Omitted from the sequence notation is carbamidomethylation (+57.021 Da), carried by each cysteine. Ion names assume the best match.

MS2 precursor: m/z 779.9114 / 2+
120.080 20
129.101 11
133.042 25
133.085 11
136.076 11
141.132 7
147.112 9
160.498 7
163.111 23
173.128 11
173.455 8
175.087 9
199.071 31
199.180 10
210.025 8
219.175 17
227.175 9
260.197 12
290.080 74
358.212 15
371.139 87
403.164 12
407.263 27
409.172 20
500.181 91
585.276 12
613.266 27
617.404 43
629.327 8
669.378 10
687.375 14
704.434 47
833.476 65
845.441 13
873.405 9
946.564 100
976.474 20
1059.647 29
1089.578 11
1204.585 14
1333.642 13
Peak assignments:
147.112 → y1
260.197 → y2
407.263 → y3
617.404 → y5
704.434 → y6
833.476 → y7
946.564 → y8
1059.647 → y9
371.139 → b3
500.181 → b4
613.266 → b5
129.101 → y1-H2O
199.180 → internal II-CO
227.175 → internal II
290.080 → internal CE
358.212 → internal PLF
403.164 → internal CEI
120.080 → F immonium
133.042 → C(cam) immonium
Hits:
#1 (pyro)-QVCEIIESPLFLK (0.99)
Elemental formula: C72H115N15O21S
Calculated monoisotopic mass: 1557.8113 Da
Precursor mass error: -1.9 ppm
Share of listed intensity explained: 71%
Bonds covered: 9 of 12
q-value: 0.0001
Species: Homo sapiens
Measured neutral mass: 1557.808 Da
Order not fixed by the main ion series: Q1-C3, P9-L10

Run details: Taxon: Homo sapiens. Recorded for this sample: strain: HEK293T; material: cells; genotype: 3x-FLAG empty vector; treatment: anti-FLAG pull-down; extract: anti-FLAG immunoprecipitation. The proteins were cleaved with trypsin. The peptide ions were fragmented by HCD; the mass spectrometer was Orbitrap Fusion.